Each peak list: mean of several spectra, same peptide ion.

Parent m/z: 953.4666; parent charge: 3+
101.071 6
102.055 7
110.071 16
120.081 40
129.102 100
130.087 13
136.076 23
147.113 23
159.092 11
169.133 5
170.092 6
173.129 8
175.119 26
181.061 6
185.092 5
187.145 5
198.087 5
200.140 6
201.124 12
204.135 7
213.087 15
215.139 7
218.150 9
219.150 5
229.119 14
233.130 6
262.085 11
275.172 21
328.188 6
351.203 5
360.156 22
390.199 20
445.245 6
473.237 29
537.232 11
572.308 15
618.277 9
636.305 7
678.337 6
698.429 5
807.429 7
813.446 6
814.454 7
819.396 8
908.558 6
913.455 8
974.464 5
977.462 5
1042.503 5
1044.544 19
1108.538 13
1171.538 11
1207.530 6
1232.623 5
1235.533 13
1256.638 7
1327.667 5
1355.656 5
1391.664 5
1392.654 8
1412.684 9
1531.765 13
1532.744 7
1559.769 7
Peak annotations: 147.113 (y1+ +K); 218.150 (y2+ +A); 275.172 (y3+ +G); 1042.503 (y19++); 262.085 (b2+ +NM(+15.99)); 678.337 (b5+ +FIR); 977.462 (b8+ +PSD); 1235.533 (b10+ +EE); 618.277 (b10++); 129.102 (y1-H2O+); 130.087 (y1-NH3+); 200.140 (y2-H2O+); 201.124 (y2-NH3+); 198.087 (b2-CH4SO+); 913.455 (b8-CH4SO+); 1171.538 (b10-CH4SO+); 1355.656 (b12-CH4SO+); 1412.684 (b13-CH4SO+); 1559.769 (b14-CH4SO+); 1207.530 (a10+); 360.156 (int(PDF)); 473.237 (int(PDFI)); 572.308 (int(PDFIV)); 102.055 (imm(E)); 120.081 (imm(F))
Ranking:
#1 NM(+15.99)FIRPSDEELAGFKPDFIVM(+15.99)NGAK | 90%
Theoretical neutral mass: 2857.3779 Da
Bonds covered: 8 of 24
Protein: Phosphoenolpyruvate carboxykinase (ATP) (pckA, P22259)
Protein positions: 150-174

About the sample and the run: Sample source (organism): Escherichia coli. The fragmentation method was HCD.